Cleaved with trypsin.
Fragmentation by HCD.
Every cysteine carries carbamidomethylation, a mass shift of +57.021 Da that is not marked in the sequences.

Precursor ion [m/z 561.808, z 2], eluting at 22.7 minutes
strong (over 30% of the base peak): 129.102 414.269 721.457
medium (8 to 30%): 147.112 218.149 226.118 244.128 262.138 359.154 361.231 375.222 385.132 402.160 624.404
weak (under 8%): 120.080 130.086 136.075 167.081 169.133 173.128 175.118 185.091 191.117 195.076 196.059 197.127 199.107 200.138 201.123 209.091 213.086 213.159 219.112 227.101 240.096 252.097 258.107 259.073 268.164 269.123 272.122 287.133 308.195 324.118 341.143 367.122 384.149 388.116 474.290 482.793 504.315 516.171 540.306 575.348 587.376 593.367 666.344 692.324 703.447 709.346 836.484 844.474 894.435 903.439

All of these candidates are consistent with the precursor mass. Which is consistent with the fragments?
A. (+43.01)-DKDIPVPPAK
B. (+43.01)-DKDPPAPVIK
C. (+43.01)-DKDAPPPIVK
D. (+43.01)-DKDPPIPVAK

Chosen: D ((+43.01)-DKDPPIPVAK). The b and y ion matches total 8 for A, 8 for B, 7 for C and 11 for D.

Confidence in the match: almost certain, 99%
Peak identities: 129.102 is y1-H2O; 130.086 is y1-NH3; 147.112 is y1; 169.133 is internal PV-CO; 185.091 is internal DP-CO; 197.127 is internal PV; 200.138 is y2-H2O; 201.123 is y2-NH3; 213.086 is internal DP; 218.149 is y2; 244.128 is internal KD; 268.164 is internal PVA; 269.123 is b2-H2O; 287.133 is b2; 308.195 is internal PPI; 361.231 is y7²⁺; 384.149 is b3-H2O; 385.132 is b3-NH3; 402.160 is b3; 414.269 is y4; 482.793 is y9²⁺; 504.315 is internal PPIPV; 575.348 is internal PPIPVA; 624.404 is y6; 692.324 is b6-NH3; 709.346 is b6; 721.457 is y7; 836.484 is y8
Probable co-eluting peptide: EM(+15.99)EQLVLDK [z=2] - 262.138 is y2; 375.222 is y3; 474.290 is y4; 587.376 is y5; 844.474 is y7